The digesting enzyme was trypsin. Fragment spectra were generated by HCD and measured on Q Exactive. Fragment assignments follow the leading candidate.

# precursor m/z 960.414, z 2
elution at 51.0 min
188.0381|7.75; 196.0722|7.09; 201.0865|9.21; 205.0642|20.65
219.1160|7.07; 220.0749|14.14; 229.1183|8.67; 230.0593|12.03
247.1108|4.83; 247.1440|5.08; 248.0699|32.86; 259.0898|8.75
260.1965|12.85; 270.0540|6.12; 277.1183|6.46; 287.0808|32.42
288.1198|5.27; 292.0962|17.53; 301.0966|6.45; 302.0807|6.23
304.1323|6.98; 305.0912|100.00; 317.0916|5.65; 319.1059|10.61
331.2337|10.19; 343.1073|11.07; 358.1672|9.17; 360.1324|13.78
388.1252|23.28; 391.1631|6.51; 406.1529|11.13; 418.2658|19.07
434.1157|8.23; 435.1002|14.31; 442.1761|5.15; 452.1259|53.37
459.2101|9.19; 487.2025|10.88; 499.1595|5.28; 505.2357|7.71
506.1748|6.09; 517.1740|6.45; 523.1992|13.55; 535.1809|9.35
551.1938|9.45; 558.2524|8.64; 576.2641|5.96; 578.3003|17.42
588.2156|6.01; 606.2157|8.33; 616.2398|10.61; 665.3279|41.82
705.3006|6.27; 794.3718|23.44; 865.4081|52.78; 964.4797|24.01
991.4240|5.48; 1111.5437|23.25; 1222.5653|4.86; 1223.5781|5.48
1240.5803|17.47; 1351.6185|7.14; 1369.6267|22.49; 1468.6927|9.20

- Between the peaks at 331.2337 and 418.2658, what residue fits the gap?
  gap=87.0321; residue=serine (S); residue mass=87.0320

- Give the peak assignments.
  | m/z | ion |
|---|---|
| 201.0865 | internal AE |
| 205.0642 | internal GM[Oxidation] |
| 219.1160 | internal M[Oxidation]V-CO |
| 220.0749 | a2 |
| 229.1183 | internal VE |
| 230.0593 | b2-H2O |
| 247.1108 | internal M[Oxidation]V |
| 247.1440 | internal FV |
| 248.0699 | b2 |
| 259.0898 | internal EE |
| 260.1965 | y2 |
| 277.1183 | internal EF |
| 287.0808 | b3-H2O |
| 288.1198 | internal AES |
| 292.0962 | internal SGM[Oxidation] |
| 301.0966 | internal C[Carbamidomethyl]SA-H2O |
| 304.1323 | internal GM[Oxidation]V |
| 305.0912 | b3 |
| 319.1059 | internal C[Carbamidomethyl]SA |
| 331.2337 | y3 |
| 388.1252 | b4-CH4SO |
| 391.1631 | internal SGM[Oxidation]V |
| 418.2658 | y4 |
| 434.1157 | b4-H2O |
| 452.1259 | b4 |
| 523.1992 | a5 |
| 551.1938 | b5 |
| 578.3003 | y5 |
| 616.2398 | b6-CH4SO |
| 665.3279 | y6 |
| 794.3718 | y7 |
| 865.4081 | y8 |
| 964.4797 | y9 |
| 991.4240 | b9-CH4SO |
| 1111.5437 | y10 |
| 1222.5653 | y11-H2O |
| 1223.5781 | y11-H2O iso1 |
| 1240.5803 | y11 |
| 1351.6185 | y12-H2O |
| 1369.6267 | y12 |
| 1468.6927 | y13 |

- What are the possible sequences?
  C[Carbamidomethyl]SGM[Oxidation]VEEFVAESC[Carbamidomethyl]SAIK 99%

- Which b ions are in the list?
  b2, b3, b4 and b5.

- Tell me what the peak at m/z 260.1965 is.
  The peak at m/z 260.1965 comes from y2, that is, the last 2 residues (IK), charge 1+.

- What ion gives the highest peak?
  The peak at m/z 305.0912 comes from b3, that is, the first 3 residues (CSG), charge 1+.

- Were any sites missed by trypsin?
  Missed cleavages: none.